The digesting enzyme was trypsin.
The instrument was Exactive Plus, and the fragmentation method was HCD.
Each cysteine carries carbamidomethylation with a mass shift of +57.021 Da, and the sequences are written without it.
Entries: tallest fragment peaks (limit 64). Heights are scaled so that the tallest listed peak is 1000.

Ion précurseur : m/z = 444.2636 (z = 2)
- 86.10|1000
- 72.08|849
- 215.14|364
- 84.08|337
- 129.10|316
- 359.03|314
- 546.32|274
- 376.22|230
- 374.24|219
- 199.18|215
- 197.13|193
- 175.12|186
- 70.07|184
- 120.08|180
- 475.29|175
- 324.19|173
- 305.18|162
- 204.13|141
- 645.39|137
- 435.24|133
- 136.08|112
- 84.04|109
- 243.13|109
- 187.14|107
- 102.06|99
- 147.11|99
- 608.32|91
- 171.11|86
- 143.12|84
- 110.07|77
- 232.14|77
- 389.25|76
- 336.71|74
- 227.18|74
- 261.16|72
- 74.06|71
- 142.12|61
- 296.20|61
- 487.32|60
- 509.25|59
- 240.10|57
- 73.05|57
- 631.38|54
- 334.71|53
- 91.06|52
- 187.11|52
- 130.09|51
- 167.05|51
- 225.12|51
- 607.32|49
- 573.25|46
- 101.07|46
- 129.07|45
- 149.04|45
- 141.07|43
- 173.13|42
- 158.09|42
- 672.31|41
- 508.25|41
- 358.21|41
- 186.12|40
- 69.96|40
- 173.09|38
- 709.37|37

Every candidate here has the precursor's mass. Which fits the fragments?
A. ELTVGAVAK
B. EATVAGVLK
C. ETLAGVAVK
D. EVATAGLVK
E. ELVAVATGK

E, namely ELVAVATGK. Tally of matched b and y ions: 3 for A, 2 for B, 1 for C, 2 for D and 8 for E.

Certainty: near certain, 99%
Fragment ions: [(147.11, "y1"), (204.13, "y2"), (305.18, "y3"), (376.22, "y4"), (475.29, "y5"), (546.32, "y6"), (645.39, "y7"), (243.13, "b2"), (129.10, "y1-H2O"), (130.09, "y1-NH3"), (186.12, "y2-H2O"), (187.11, "y2-NH3"), (358.21, "y4-H2O"), (225.12, "b2-H2O"), (324.19, "b3-H2O"), (102.06, "a1"), (215.14, "a2"), (143.12, "internal-VA-CO"), (171.11, "internal-VA"), (173.09, "internal-AT"), (72.08, "Imm-V"), (74.06, "Imm-T"), (84.04, "Imm-E-H2O"), (84.08, "Imm-K-NH3"), (86.10, "Imm-L/I")]